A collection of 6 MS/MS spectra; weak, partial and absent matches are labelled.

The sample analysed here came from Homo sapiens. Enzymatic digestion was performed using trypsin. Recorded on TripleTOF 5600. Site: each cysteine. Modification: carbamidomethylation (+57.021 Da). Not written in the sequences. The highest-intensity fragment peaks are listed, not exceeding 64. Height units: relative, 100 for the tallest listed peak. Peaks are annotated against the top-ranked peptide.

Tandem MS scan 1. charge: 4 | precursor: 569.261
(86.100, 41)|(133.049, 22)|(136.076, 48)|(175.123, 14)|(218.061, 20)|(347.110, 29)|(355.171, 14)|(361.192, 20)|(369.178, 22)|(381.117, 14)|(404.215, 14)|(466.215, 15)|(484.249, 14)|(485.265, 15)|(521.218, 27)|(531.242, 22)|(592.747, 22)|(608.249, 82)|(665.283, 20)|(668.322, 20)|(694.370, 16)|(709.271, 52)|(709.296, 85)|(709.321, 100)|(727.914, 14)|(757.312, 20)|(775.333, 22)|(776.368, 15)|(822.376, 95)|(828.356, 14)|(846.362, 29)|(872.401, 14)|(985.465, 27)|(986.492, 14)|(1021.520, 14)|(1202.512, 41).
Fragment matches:
822.376,y7
709.296,y6
608.249,y5
136.076,immonium Y
1202.512,y10
846.362,b8
521.218,y4
369.178,b4-H2O
775.333,b7
592.747,y10-H2O 2+
757.312,b7-H2O
218.061,GC internal
828.356,b8-H2O
Assignment: SIADCVEALLGCYLTSCGER [0.90]
Mods: only the fixed ones; Calculated mass: 2273.0126 Da; Matched intensity: 49%; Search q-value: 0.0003; Species: Homo sapiens

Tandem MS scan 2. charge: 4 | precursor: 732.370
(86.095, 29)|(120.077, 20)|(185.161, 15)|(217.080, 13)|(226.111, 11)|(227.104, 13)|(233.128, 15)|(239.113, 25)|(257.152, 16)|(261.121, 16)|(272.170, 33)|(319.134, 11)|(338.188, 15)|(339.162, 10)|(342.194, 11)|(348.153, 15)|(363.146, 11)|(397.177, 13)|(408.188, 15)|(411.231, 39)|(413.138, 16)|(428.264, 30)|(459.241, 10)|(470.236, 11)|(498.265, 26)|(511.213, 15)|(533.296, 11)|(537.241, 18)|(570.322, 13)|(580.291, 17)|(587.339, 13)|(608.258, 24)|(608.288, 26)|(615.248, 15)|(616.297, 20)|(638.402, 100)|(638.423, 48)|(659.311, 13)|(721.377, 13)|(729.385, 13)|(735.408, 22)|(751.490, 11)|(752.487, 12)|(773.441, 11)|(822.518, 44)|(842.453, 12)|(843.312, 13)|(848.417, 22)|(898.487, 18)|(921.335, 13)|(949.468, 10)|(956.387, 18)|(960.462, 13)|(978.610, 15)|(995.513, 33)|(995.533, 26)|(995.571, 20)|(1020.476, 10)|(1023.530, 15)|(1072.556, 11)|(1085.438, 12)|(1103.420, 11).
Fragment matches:
638.402,y6
822.518,y8
411.231,y4-NH3
428.264,y4
86.095,immonium L/I
978.610,y10
1023.530,y20-NH3 2+
960.462,b9-NH3
751.490,y7
1072.556,b10-H2O
Assignment: MTEFGNLALIDQDAGQEDGVAIPLPGVR [0.60]; something else [0.40]

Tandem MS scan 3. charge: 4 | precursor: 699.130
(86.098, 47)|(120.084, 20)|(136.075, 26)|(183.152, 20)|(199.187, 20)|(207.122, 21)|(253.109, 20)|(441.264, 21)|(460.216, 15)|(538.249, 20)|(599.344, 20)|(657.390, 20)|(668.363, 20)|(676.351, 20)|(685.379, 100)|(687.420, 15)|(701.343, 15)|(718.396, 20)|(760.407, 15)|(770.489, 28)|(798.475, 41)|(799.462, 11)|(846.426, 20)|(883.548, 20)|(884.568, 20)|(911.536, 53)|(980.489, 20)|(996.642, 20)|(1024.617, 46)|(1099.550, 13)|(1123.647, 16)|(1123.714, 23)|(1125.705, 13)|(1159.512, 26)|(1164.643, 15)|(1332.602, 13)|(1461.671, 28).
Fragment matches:
685.379,b6
911.536,b8
86.098,immonium L/I
1024.617,b9
798.475,b7
136.075,immonium Y
1159.512,y9
1123.714,b10
441.264,b4
883.548,a8
538.249,y4
599.344,PLSTLS internal
668.363,b6-NH3
996.642,a9
Assignment: RINGPFLIIVPLSTLSNWAYEFDK [0.90]
Mods: none; Calculated mass: 2792.4901 Da; Matched intensity: 54%; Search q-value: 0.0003; Species: Homo sapiens

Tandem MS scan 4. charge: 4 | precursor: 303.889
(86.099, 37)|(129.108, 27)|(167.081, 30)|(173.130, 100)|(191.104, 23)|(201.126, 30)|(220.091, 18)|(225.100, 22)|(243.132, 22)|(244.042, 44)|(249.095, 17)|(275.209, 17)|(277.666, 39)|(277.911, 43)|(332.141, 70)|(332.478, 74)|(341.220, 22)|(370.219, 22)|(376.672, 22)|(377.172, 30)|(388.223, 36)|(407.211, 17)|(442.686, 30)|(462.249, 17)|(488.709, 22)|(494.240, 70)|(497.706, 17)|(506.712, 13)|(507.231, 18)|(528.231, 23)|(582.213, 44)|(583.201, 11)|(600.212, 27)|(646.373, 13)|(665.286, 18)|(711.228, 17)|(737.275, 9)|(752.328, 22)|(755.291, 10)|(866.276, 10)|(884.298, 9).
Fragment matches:
173.130,a2
86.099,immonium L/I
201.126,b2
528.231,y4
752.328,y6
376.672,y6 2+
497.706,y8-H2O 2+
506.712,y8 2+
Assignment: SLEMSHDEHK [0.80]; something else [0.20]

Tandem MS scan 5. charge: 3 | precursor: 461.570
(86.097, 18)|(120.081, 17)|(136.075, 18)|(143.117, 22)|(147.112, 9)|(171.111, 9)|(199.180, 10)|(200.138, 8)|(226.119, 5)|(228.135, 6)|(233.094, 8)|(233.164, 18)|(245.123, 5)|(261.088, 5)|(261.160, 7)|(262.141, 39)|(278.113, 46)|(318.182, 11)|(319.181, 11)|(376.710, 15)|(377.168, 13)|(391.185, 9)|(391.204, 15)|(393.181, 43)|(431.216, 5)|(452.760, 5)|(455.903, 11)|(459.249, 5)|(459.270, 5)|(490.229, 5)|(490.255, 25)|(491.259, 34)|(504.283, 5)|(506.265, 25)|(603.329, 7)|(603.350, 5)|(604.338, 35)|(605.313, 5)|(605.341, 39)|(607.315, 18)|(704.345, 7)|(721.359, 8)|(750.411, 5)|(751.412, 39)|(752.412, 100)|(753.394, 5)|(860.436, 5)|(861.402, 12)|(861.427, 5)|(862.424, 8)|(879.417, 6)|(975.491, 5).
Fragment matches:
278.113,b2
393.181,y3
262.141,y2
506.265,y4
86.097,immonium L/I
607.315,y5
136.075,immonium Y
391.204,b3
861.402,y8-H2O
455.903,precursor-NH3 3+
147.112,y1
721.359,y6
879.417,y8
245.123,y4-NH3 2+
431.216,y8-H2O 2+
504.283,b4
975.491,y9-NH3
261.088,b2-NH3
Assignment: YNILGTNTIMDK [0.99]
Mods: none; Calculated mass: 1381.6912 Da; Matched intensity: 36%; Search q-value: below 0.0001; Species: Homo sapiens

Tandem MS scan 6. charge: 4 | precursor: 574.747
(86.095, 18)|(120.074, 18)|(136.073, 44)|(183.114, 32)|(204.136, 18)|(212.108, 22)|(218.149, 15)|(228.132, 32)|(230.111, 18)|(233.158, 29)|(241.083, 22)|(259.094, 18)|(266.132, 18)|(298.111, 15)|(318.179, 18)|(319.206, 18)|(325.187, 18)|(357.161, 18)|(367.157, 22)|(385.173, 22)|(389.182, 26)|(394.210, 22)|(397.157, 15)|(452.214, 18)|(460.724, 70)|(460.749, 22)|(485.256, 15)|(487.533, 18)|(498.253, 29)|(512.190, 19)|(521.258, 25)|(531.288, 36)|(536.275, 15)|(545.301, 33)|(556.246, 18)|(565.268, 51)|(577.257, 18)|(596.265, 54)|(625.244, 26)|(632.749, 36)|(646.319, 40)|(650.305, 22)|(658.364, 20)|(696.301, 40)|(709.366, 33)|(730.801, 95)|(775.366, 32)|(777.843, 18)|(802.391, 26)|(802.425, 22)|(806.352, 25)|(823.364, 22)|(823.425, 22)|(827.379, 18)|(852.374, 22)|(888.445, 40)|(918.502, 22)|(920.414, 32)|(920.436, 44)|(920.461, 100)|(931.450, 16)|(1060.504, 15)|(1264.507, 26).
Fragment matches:
136.073,immonium Y
696.301,y12 2+
625.244,b6-H2O
802.391,y7
827.379,y14 2+
577.257,y5
777.843,y13 2+
931.450,y8
1060.504,y9
Assignment: EGEEPTVYSDEEEPKDESAR [0.90]
Mods: none; Calculated mass: 2294.9663 Da; Matched intensity: 13%; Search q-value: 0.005; Species: Homo sapiens